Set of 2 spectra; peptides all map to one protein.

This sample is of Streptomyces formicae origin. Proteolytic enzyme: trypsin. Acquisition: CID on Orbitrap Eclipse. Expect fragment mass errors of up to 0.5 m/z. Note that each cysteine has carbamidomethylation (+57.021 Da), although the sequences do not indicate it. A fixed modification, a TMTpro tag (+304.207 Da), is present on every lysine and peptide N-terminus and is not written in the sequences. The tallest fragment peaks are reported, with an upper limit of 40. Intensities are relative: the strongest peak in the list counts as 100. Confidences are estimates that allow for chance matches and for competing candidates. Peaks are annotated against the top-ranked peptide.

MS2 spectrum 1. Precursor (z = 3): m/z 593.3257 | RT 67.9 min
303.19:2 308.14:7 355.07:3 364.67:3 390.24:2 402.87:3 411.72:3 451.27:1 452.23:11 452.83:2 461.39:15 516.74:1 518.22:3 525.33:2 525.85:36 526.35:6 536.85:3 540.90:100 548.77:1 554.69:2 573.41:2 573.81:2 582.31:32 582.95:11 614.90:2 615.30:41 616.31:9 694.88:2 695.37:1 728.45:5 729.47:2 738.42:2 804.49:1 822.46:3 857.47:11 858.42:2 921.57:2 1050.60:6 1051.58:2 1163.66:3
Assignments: 303.19 y3, 390.24 y4, 518.22 y6, 615.30 y7, 308.14 y7++, 728.45 y8, 364.67 y8++, 857.47 y9, 822.46 b5, 411.72 b5++, 921.57 b6, 1050.60 b7, 525.85 b7++, 1163.66 b8, 582.31 b8++, 694.88 b11++, 461.39 y5 or b6++, 616.31 y7 isotope, 729.47 y8 isotope, 858.42 y9 isotope, 1051.58 b7 isotope
Top candidate: TSLDTVELPGASGAR
Est. probability: 99%

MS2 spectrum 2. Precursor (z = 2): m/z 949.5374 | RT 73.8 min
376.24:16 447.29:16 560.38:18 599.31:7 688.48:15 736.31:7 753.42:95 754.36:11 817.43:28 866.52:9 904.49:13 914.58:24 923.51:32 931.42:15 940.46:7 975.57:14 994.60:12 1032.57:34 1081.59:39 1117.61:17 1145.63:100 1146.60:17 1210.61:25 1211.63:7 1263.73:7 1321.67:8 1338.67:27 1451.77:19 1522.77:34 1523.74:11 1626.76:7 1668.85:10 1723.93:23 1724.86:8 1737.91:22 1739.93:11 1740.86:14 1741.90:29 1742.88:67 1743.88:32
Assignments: 599.31 y5, 753.42 y7, 866.52 y8, 923.51 y9, 994.60 y10, 1081.59 y11, 1210.61 y12, 1338.67 y13, 1451.77 y14, 1522.77 y15, 376.24 b1, 447.29 b2, 560.38 b3, 688.48 b4, 817.43 b5, 904.49 b6, 975.57 b7, 1032.57 b8, 1145.63 b9, 1723.93 b15, 736.31 y7-NH3, 1321.67 y13-NH3, 1117.61 a9, 940.46 precursor-H2O++, 754.36 y7 isotope, 1146.60 b9 isotope, 1211.63 y12 isotope, 1523.74 y15 isotope, 1724.86 b15 isotope
Top candidate: AALQESAGLPGPLVDR
Est. probability: 99%

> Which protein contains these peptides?
Aldehyde dehydrogenase (KY5_6966c, A0A291QKI1).

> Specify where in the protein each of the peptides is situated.
TSLDTVELPGASGAR (16-30), AALQESAGLPGPLVDR (90-105).

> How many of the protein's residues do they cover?
That is 31 of 388 residues, so 8%.